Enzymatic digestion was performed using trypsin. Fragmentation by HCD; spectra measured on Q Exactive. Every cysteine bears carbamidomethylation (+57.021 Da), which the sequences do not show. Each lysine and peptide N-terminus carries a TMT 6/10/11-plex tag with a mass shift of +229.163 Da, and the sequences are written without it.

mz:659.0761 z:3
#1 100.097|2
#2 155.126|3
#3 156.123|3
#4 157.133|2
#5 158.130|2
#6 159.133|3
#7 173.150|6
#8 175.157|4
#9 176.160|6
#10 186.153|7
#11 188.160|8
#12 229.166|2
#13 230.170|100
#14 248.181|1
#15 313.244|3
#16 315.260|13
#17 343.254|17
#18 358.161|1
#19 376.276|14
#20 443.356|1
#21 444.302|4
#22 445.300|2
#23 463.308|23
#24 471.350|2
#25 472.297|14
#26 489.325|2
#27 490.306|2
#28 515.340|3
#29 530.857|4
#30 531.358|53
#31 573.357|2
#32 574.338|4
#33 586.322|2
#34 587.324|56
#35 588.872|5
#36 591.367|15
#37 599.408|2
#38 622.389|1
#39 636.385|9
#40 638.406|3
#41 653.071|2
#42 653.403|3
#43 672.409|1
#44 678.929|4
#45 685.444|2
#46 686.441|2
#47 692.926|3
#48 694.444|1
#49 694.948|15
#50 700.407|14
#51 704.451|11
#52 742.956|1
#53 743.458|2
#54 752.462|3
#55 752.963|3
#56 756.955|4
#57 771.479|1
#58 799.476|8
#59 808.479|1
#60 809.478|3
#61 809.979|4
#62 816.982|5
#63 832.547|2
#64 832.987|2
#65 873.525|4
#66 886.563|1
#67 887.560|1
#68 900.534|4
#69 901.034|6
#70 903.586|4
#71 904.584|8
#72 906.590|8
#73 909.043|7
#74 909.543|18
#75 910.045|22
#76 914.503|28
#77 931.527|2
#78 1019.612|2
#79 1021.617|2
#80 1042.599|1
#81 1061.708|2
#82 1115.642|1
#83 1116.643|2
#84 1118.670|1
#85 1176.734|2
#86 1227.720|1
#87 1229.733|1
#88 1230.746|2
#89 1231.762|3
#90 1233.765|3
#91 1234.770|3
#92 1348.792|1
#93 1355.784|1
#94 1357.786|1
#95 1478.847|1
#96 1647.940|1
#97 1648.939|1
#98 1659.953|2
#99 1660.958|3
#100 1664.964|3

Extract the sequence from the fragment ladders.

Neutral precursor mass: 1974.206 Da, from m/z 659.0761 at charge 3+.

y ions read from the C-terminal end; the starting point is water plus a proton (19.018):
y1 376.276: +357.258 = K(+229.16)
y2 463.308: +87.032 = S
y3 591.367: +128.059 = Q
y4 704.451: +113.084 = L/I
y5 1061.708: +357.257 = K(+229.16)
y6 1176.734: +115.026 = D
Interval from the last y ion to the full peptide (MH+): 798.48 = a gap of unknown composition

b ladder, starting at 1.007 for a proton, read from the N-terminus:
b1 343.254: +342.247 = L/I with the terminal +229.16
b2 472.297: +129.043 = tentatively E
b3 587.324: +115.027 = D
b4 700.407: +113.083 = L/I
b5 799.476: +99.069 = V
b6 914.503: +115.027 = D

These singly charged ions give only part of the sequence: L<gap 129.043>DLVDKLQSK. Leu and Ile weigh the same, so both are written L.

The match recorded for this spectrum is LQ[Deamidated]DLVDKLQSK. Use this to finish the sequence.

Gap 129.043 -> Q[Deamidated] (129.043)
Its calculated mass is 1974.197 Da, and the precursor gives 1974.206.

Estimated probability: 0.99
Ions assigned:
376.276 y1
463.308 y2
591.367 y3
704.451 y4
1061.708 y5
531.358 y5++
1176.734 y6
588.872 y6++
638.406 y7++
694.948 y8++
752.462 y9++
816.982 y10++
343.254 b1
472.297 b2
587.324 b3
700.407 b4
799.476 b5
914.503 b6
636.385 b7++
692.926 b8++
756.955 b9++
445.300 y2-H2O
573.357 y3-H2O
574.338 y3-NH3
686.441 y4-H2O
743.458 y9-H2O++
315.260 a1
444.302 a2
672.409 a4
771.479 a5
653.071 p-H2O+++
653.403 p-NH3+++
358.161 int Q[Deamidated]DL
443.356 int KL-CO
471.350 int KL
599.408 int KLQ
685.444 int LVDK
230.170 whole tag
752.963 y9++ isotope